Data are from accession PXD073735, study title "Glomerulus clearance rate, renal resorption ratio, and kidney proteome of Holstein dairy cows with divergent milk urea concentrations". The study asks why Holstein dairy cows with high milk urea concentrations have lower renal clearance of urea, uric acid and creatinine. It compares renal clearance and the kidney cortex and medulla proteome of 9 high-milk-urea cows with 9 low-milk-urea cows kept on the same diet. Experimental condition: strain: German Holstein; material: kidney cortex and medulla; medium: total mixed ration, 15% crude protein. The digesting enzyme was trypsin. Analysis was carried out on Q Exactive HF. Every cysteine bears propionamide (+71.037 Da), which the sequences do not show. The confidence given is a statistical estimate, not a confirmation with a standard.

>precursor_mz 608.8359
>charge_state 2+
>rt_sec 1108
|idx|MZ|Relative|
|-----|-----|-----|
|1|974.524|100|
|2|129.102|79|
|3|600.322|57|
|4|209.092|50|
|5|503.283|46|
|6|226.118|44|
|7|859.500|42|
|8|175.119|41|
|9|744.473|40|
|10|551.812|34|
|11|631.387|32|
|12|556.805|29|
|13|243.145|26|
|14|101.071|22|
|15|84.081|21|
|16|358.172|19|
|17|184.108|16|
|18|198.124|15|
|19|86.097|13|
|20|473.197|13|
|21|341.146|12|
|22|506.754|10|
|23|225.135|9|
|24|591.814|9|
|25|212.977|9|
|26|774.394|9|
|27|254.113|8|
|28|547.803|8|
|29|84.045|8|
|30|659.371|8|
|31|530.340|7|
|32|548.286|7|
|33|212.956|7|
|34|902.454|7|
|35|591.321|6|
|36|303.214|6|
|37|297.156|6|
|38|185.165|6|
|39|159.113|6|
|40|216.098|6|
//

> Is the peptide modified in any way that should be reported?
None to report.

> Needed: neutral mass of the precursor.
It is 1215.657 Da, since (m/z − 1.00728) × 2 gives that value.

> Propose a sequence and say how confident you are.
NKDDITNLKR
Confidence: 99%
Alternative assignments: n/a

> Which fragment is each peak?
y8 = 974.524, precursor-NH3 2+ = 600.322, b2-NH3 = 226.118, y7 = 859.500, y1 = 175.119, y6 = 744.473, y9 2+ = 551.812, y5 = 631.387, b2 = 243.145, K-NH3 immonium = 84.081, b3 = 358.172, L/I immonium = 86.097, b4 = 473.197, b3-NH3 = 341.146, b2-H2O = 225.135, y4 = 530.340, y2 = 303.214, int TN = 216.098

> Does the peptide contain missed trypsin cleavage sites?
2; cleavage was missed after K2 and K9.

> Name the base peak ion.
The peak at m/z 974.524 is y8: the last 8 residues (DDITNLKR), charge 1+.

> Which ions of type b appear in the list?
b2, b3 and b4.